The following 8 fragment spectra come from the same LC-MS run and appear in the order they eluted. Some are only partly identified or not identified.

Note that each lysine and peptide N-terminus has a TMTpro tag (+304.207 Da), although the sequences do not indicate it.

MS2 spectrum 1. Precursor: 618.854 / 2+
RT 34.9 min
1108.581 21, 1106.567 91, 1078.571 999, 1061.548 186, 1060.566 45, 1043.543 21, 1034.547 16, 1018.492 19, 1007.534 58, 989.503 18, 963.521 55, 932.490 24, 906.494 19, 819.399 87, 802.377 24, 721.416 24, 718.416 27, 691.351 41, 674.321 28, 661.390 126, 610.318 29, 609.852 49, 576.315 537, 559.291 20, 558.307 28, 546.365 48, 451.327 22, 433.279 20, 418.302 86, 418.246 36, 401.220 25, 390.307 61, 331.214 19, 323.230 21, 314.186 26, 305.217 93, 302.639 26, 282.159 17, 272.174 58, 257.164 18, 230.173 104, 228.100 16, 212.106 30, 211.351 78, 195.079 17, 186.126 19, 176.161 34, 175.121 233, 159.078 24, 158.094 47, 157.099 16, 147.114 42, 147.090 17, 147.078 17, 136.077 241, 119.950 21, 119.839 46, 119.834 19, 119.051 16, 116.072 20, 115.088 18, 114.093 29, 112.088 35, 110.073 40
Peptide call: IQN(deam)GTSGVR
Confidence: secure, 99%
Modifications: deamidation on N3; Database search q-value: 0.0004; Species: Mus musculus
Peak labels:
| m/z | ion |
|---|---|
| 175.121 | y1 +R |
| 331.214 | y3 +GV |
| 418.246 | y4 +S |
| 576.315 | y6 +GT |
| 691.351 | y7 +N(deam) |
| 819.399 | y8 +Q |
| 418.302 | b1 +I |
| 546.365 | b2 +Q |
| 661.390 | b3 +N(deam) |
| 718.416 | b4 +G |
| 906.494 | b6 +TS |
| 963.521 | b7 +G |
| 158.094 | y1-17 |
| 257.164 | y2-17 |
| 314.186 | y3-17 |
| 401.220 | y4-17 |
| 558.307 | y6-18 |
| 559.291 | y6-17 |
| 674.321 | y7-17 |
| 802.377 | y8-17 |
| 390.307 | a1 |
| 609.852 | p-18^2+ |
| 112.088 | Imm-R-17 |
| 305.217 | cleaved tag |

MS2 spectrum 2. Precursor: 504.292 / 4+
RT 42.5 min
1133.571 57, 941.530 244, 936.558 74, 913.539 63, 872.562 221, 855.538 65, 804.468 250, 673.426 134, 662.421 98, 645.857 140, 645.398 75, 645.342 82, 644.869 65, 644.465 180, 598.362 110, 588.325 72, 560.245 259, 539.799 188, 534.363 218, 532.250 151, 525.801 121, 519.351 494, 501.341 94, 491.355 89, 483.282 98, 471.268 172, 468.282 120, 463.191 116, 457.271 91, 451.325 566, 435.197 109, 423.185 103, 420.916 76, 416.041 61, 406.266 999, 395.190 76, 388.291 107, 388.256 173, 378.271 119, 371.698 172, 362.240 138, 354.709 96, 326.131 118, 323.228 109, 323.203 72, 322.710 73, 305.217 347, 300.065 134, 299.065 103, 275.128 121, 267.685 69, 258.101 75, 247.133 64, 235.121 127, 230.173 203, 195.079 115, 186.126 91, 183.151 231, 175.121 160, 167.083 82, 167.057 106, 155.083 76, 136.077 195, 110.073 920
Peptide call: TLPGMHHPIQM(ox)K
Confidence: secure, 99%
Modifications: oxidation on M11; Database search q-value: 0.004; Species: Mus musculus
Peak labels:
| m/z | ion |
|---|---|
| 451.325 | y1 +K |
| 598.362 | y2 +M(ox) |
| 936.558 | y5 +PIQ |
| 406.266 | b1 +T |
| 519.351 | b2 +L |
| 673.426 | b4 +PG |
| 804.468 | b5 +M |
| 941.530 | b6 +H |
| 471.268 | b6^2+ |
| 539.799 | b7^2+ +H |
| 588.325 | b8^2+ +P |
| 644.869 | b9^2+ +I |
| 534.363 | y2-64 |
| 662.421 | y3-64 |
| 872.562 | y5-64 |
| 501.341 | b2-18 |
| 378.271 | a1 |
| 491.355 | a2 |
| 913.539 | a6 |
| 155.083 | internal PG |
| 235.121 | internal HP |
| 247.133 | internal HH-28 |
| 275.128 | internal HH |
| 326.131 | internal GMH |
| 423.185 | internal PGMH |
| 463.191 | internal GMHH |
| 560.245 | internal PGMHH |
| 110.073 | Imm-H |
| 305.217 | cleaved tag |

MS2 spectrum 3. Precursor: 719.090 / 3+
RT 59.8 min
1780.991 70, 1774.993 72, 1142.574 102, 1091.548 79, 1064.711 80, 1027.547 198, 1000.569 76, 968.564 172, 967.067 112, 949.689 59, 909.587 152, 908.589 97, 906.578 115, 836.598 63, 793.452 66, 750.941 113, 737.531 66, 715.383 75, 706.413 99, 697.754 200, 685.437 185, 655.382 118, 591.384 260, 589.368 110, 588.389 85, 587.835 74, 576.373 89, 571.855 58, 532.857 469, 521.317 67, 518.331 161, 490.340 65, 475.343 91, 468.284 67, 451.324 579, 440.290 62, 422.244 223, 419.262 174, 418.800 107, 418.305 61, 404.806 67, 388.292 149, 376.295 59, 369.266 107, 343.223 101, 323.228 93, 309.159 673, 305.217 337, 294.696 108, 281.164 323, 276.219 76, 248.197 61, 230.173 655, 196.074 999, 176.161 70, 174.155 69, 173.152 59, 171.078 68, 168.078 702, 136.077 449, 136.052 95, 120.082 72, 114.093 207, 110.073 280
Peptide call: KVLDSFSN(deam)GM(ox)K
Confidence: probable, 90%
Modifications: deamidation on N8 and oxidation on M10; Species: Bos taurus
Peak labels:
| m/z | ion |
|---|---|
| 451.324 | y1 +K |
| 655.382 | y3 +GM(ox) |
| 1091.548 | y7 |
| 737.531 | b1 +K |
| 369.266 | b1^2+ |
| 836.598 | b2 +V |
| 418.800 | b2^2+ |
| 475.343 | b3^2+ +L |
| 1064.711 | b4 +D |
| 532.857 | b4^2+ |
| 576.373 | b5^2+ +S |
| 750.941 | b8^2+ +FSN(deam) |
| 591.384 | y3-64 |
| 706.413 | y4-64 |
| 1027.547 | y7-64 |
| 1142.574 | y8-64 |
| 697.754 | p-64^3+ |
| 120.082 | Imm-F |
| 305.217 | cleaved tag |

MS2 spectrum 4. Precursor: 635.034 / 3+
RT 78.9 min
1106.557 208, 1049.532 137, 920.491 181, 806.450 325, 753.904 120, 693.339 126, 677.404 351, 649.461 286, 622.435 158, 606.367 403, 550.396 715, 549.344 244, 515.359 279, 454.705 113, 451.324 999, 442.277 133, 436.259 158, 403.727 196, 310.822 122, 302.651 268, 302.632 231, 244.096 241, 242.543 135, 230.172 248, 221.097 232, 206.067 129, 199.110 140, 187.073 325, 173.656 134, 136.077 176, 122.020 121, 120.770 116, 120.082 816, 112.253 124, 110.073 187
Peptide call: MLGAEGGEGFVVK picked at isotope +1
Confidence: secure, 99%
Modifications: only the fixed ones; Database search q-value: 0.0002; Species: Mus musculus
Peak labels:
| m/z | ion |
|---|---|
| 451.324 | y1 +K |
| 550.396 | y2 +V |
| 649.461 | y3 +V |
| 436.259 | b1 +M |
| 549.344 | b2 +L |
| 606.367 | b3 +G |
| 677.404 | b4 +A |
| 806.450 | b5 +E |
| 920.491 | b7 +GG |
| 1049.532 | b8 +E |
| 1106.557 | b9 +G |
| 187.073 | internal EG |
| 244.096 | internal EGG |
| 120.082 | Imm-F |

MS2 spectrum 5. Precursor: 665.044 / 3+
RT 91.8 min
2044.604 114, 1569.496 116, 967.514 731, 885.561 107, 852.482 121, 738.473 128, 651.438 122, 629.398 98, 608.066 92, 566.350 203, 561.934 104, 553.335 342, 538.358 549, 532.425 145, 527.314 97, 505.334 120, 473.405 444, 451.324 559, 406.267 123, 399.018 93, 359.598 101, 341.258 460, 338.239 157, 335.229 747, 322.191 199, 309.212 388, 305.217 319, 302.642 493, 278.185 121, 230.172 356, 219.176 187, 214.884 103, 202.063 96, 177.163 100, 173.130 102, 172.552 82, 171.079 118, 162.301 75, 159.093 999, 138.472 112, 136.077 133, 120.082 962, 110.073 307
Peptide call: TFLEGDWTSLSK picked at isotope +1
Confidence: secure, 99%
Modifications: only the fixed ones; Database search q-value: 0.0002; Species: Mus musculus
Peak labels:
| m/z | ion |
|---|---|
| 451.324 | y1 +K |
| 538.358 | y2 +S |
| 651.438 | y3 +L |
| 738.473 | y4 +S |
| 406.267 | b1 +T |
| 553.335 | b2 +F |
| 852.482 | b5 +LEG |
| 967.514 | b6 +D |
| 120.082 | Imm-F |
| 159.093 | Imm-W |
| 305.217 | cleaved tag |

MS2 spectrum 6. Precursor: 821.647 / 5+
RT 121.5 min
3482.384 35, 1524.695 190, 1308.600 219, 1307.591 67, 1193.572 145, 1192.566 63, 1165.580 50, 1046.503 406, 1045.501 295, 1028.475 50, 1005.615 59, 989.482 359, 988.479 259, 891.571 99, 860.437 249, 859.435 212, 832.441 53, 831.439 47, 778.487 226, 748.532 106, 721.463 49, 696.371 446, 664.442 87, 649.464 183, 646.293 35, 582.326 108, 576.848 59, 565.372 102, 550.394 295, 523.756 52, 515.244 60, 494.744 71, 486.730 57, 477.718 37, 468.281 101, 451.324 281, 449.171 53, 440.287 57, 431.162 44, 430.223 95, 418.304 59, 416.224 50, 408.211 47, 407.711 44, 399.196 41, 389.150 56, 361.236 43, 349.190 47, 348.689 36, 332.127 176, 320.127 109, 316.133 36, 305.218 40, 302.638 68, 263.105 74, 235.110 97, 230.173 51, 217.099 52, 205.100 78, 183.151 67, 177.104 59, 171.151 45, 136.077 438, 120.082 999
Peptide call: LFVGGLNFNTDEQALEDHFSSFGPISEVVVVK picked at isotope +1
Confidence: favoured, 75%
Not ruled out: LFVGGLNFN(deam)TDEQALEDHFSSFGPISEVVVVK [outside chance, 10%]
Species: Mus musculus
Peak labels, assuming the first:
| m/z | ion |
|---|---|
| 451.324 | y1 +K |
| 550.394 | y2 +V |
| 649.464 | y3 +V |
| 748.532 | y4 +V |
| 418.304 | b1 +L |
| 565.372 | b2 +F |
| 664.442 | b3 +V |
| 721.463 | b4 +G |
| 778.487 | b5 +G |
| 891.571 | b6 +L |
| 1005.615 | b7 +N |
| 120.082 | Imm-F |
| 305.218 | cleaved tag |

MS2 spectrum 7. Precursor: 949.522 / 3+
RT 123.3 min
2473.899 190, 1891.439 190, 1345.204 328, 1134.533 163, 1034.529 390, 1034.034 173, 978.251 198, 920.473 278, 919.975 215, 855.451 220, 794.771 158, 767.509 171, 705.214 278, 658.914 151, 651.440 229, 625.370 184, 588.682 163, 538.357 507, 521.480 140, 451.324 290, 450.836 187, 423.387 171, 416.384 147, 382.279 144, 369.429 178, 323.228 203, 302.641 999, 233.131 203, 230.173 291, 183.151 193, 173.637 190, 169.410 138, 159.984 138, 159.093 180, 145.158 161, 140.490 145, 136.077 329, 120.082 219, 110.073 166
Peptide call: AMDFDRDVLSALAEVEQLSK picked at isotope +1
Confidence: favoured, 70%
Not ruled out: AMDFDRDVLSALAEVEQ(deam)LSK [outside chance, 20%]
Species: Mus musculus
Peak labels, assuming the first:
| m/z | ion |
|---|---|
| 451.324 | y1 +K |
| 538.357 | y2 +S |
| 651.440 | y3 +L |
| 855.451 | b13^2+ |
| 919.975 | b14^2+ +E |
| 1034.034 | b16^2+ +VE |
| 120.082 | Imm-F |
| 920.473 | b14^2+ isotope |
| 1034.529 | b16^2+ isotope |

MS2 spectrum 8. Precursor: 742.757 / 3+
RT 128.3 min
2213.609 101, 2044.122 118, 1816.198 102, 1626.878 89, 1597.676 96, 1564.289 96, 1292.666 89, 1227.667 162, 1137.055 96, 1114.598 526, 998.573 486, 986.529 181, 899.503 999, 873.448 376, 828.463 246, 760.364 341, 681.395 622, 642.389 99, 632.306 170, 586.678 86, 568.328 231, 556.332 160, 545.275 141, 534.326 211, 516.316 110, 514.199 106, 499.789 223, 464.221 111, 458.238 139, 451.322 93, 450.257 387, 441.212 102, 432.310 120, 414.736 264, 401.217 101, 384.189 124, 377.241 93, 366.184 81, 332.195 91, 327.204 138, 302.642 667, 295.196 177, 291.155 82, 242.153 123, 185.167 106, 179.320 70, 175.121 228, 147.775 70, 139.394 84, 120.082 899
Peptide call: QTFFAVIGALLQSSGPER picked at isotope +1
Confidence: secure, 99%
Modifications: only the fixed ones; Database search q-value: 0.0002; Species: Mus musculus
Peak labels:
| m/z | ion |
|---|---|
| 175.121 | y1 +R |
| 401.217 | y3 +PE |
| 458.238 | y4 +G |
| 545.275 | y5 +S |
| 632.306 | y6 +S |
| 760.364 | y7 +Q |
| 873.448 | y8 +L |
| 986.529 | y9 +L |
| 1114.598 | y11 +GA |
| 1227.667 | y12 +I |
| 534.326 | b2 +QT |
| 681.395 | b3 +F |
| 828.463 | b4 +F |
| 899.503 | b5 +A |
| 998.573 | b6 +V |
| 384.189 | y3-17 |
| 441.212 | y4-17 |
| 516.316 | b2-18 |
| 242.153 | internal LQ |
| 366.184 | internal FFA |
| 120.082 | Imm-F |

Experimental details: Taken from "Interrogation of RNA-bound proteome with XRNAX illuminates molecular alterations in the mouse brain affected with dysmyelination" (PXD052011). Organism: Mus musculus. The study used XRNAX RNA-protein interactome capture after UV crosslinking of mouse brain homogenates to profile RNA-bound proteins in dysmyelinated (shiverer) brain compared with wild type, alongside whole brain proteomics. Homogenization by cryo-pulverization or Dounce homogenization was also compared. Samples were TMT-multiplexed, so each run holds several conditions. Trizol phase separation; XRNAX interphase extraction after 254 nm UV crosslinking, silica purification, RNase A; trypsin digestion, on-column TMT labelling, high-pH fractionation; nano-LC PepMap C18, Q Exactive HF-X, HCD, data-dependent acquisition. Recorded for this sample: material: whole brain. Proteolysis: trypsin. Recorded with HCD fragmentation (instrument: Q Exactive HF-X).